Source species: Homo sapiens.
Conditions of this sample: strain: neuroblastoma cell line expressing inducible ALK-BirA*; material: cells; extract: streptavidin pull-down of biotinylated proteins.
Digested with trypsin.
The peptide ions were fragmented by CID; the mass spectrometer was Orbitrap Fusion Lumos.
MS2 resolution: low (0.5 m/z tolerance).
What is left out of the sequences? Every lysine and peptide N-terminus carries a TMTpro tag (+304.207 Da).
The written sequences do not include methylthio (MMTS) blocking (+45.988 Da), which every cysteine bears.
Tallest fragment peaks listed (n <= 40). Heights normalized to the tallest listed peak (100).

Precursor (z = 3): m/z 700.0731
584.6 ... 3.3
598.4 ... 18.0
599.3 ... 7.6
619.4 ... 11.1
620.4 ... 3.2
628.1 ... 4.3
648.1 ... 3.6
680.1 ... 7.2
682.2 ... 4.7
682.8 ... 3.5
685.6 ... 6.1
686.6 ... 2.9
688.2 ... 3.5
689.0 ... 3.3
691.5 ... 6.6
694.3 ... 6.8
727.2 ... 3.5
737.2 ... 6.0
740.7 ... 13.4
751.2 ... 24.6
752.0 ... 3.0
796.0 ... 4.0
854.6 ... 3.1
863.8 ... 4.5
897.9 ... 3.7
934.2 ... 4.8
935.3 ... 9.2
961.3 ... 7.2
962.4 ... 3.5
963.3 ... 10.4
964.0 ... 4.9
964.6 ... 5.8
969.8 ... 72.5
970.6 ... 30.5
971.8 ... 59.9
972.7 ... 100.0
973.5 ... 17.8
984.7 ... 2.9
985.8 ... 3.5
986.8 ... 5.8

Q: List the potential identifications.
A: SVQPQSHKPQPTR
Confidence: 99%
Could also be: none in contention

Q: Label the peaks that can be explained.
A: y5 (598.4), y5 isotope (599.3), b3 (619.4), b3 isotope (620.4), y10²⁺ (740.7), b8²⁺ (751.2)

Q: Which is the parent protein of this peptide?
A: La-related protein 1 (LARP1, Q6PKG0), residues 186 to 198.

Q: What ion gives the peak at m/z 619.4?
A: The peak at m/z 619.4 belongs to b3, i.e. the first 3 residues (SVQ), charge 1+.